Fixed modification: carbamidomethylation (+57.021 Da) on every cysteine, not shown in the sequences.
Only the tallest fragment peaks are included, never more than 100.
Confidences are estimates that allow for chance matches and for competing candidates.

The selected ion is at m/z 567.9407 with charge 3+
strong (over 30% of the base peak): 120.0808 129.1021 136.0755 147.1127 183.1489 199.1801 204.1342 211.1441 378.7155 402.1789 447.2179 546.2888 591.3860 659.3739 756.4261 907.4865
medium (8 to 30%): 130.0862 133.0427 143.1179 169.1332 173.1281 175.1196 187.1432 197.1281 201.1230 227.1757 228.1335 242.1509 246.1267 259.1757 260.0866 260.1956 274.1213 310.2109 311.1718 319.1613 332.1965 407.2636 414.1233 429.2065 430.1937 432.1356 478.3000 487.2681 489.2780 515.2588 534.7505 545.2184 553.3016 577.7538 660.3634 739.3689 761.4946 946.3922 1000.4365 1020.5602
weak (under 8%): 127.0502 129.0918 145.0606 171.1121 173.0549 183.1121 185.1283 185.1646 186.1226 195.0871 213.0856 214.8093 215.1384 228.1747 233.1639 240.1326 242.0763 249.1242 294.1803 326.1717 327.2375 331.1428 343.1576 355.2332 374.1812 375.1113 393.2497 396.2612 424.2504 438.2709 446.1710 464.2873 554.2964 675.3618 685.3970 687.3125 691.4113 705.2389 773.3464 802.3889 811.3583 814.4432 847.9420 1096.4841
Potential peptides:
- AGLCIGDSGDPLVQDGK (confidence 0.99)
Modifications: only the fixed ones
Mass error: -2.2 ppm
Explained intensity: 46%
Bond coverage: 11 of 16
Protein: Peptidase S1 domain-containing protein (100114610, A0A7M7IQW6)
Species: Nasonia vitripennis
Measured neutral mass: 1700.800 Da
Order not shown by the fragments: A1-L3, G6-D7, S8-D10
Interpreted peaks: y1-H2O+ (129.1021), y1-NH3+ (130.0862), imm C(cam) (133.0427), y1+ (147.1127), y2-H2O+ (186.1226), y2+ (204.1342), int. GDS-H2O (242.0763), b3+ (242.1509), int. GDS (260.0866), int. PLV (310.2109), y3+ (319.1613), int. DPL (326.1717), int. GLC (331.1428), int. DSGD (375.1113), y7++ (378.7155), b4+ (402.1789), y4-H2O+ (429.2065), y4-NH3+ (430.1937), int. PLVQ (438.2709), int. CIGD (446.1710), y4+ (447.2179), a5+ (487.2681), b5+ (515.2588), y5+ (546.2888), int. PLVQD (553.3016), y6+ (659.3739), b7+ (687.3125), y7+ (756.4261), b10+ (946.3922)

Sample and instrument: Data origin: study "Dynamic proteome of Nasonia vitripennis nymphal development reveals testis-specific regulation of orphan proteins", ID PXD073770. Organism: Nasonia vitripennis. The digesting enzyme was trypsin. Instrument | Q Exactive HF.